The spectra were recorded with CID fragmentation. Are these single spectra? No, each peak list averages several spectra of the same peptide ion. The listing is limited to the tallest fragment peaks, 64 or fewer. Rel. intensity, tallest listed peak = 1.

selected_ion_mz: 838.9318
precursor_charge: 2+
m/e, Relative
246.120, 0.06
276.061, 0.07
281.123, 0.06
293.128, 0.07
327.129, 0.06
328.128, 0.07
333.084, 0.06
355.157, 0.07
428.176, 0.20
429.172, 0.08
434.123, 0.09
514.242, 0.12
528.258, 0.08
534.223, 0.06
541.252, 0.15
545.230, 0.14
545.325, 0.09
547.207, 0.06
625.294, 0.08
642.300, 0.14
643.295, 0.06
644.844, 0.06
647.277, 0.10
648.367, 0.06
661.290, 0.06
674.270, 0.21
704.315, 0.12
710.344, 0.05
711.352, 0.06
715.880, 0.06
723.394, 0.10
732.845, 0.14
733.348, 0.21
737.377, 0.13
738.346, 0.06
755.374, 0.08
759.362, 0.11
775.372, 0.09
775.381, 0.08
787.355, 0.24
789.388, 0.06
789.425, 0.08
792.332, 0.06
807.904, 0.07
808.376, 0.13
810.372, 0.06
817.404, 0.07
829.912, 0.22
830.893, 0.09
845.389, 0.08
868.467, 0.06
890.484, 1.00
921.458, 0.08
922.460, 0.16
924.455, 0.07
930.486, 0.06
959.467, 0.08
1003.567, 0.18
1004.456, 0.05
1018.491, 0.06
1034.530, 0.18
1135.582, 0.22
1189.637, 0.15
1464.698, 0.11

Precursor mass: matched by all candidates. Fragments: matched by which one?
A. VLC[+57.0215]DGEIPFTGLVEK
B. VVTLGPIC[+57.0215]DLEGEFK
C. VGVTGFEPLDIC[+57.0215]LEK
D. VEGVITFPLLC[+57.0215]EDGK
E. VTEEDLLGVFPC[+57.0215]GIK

Option A. Number of matched b and y ions: 10 for A, 1 for B, 3 for C, 1 for D and 1 for E.

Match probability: 99%
Fragment annotation: 890.48 = y8 | 787.36 = b7 | 829.91 = p-H2O^2+ | 674.27 = b6 | 733.35 = y13^2+ M+1 | 1003.57 = y9 | 1189.64 = y11 | 732.85 = y13^2+ | 545.23 = b5 | 1464.70 = y13 | 759.36 = a7 | 545.33 = y5 | 789.39 = y14^2+ | 333.08 = int(C[+57.0215]DG)